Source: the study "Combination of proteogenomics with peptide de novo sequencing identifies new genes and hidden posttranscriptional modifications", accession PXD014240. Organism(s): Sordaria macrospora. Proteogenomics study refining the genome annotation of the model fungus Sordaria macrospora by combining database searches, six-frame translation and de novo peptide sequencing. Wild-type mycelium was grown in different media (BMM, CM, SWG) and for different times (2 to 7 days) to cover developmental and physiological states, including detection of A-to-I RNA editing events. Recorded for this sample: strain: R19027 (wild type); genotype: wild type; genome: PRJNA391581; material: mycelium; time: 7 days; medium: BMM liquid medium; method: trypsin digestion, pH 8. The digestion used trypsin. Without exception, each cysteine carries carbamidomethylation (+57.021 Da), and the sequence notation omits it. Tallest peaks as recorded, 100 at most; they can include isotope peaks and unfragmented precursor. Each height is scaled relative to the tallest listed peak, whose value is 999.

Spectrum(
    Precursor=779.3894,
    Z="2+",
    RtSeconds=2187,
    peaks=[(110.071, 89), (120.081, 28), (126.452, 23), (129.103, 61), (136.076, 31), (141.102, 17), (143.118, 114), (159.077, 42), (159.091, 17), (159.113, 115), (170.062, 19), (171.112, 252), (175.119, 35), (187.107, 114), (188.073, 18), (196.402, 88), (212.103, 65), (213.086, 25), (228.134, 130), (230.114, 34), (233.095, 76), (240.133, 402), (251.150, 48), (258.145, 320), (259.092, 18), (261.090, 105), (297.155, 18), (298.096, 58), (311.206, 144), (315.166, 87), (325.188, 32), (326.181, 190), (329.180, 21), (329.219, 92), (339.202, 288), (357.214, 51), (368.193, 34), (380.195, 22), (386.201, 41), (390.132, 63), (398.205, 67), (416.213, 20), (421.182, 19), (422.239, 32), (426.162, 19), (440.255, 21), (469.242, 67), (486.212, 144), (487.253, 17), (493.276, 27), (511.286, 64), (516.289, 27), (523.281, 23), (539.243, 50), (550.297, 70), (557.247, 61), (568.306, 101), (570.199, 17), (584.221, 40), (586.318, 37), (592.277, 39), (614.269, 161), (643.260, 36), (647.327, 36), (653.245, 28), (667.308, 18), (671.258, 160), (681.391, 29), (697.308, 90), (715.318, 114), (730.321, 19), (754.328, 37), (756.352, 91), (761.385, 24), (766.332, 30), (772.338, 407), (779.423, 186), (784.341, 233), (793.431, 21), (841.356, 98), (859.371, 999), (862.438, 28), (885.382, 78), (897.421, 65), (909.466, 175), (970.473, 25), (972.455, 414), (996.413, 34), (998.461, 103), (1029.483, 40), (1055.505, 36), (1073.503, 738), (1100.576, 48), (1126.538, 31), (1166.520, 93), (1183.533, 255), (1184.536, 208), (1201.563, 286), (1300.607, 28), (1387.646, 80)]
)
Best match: VASVQTISGTGACHLG (very strong)
Formula: C64H108N20O23S
Error: +1.6 ppm
Matched intensity: 64%
Bonds covered: 12 of 15
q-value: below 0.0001
Organism: Sordaria macrospora
Observed mass: 1556.764 Da
Order not fixed by the main ion series: V1-A2, H14-G16
Peak labels: H immonium (110.071), a2 (143.118), internal-AS (159.077), internal-SV-CO (159.113), b2 (171.112), internal-SV (187.107), internal-QT-H2O (212.103), internal-VQ (228.134), internal-QT (230.114), b3-H2O (240.133), internal-HL (251.150), b3 (258.145), internal-SVQ-H2O (297.155), internal-CH (298.096), internal-SVQ (315.166), y3 (326.181), internal-VQT (329.180), a4 (329.219), b4-H2O (339.202), b4 (357.214), internal-ASVQ (386.201), internal-SVQT (416.213), y9-H2O 2+ (421.182), y4 (486.212), y5 (557.247), b6-H2O (568.306), b6 (586.318), y12-H2O 2+ (592.277), y6 (614.269), b7-H2O (681.391), y7-H2O (697.308), y7 (715.318), y8-H2O (754.328), y8 (772.338), y9-H2O (841.356), y9 (859.371), y10 (972.455), y11 (1073.503), y12 (1201.563)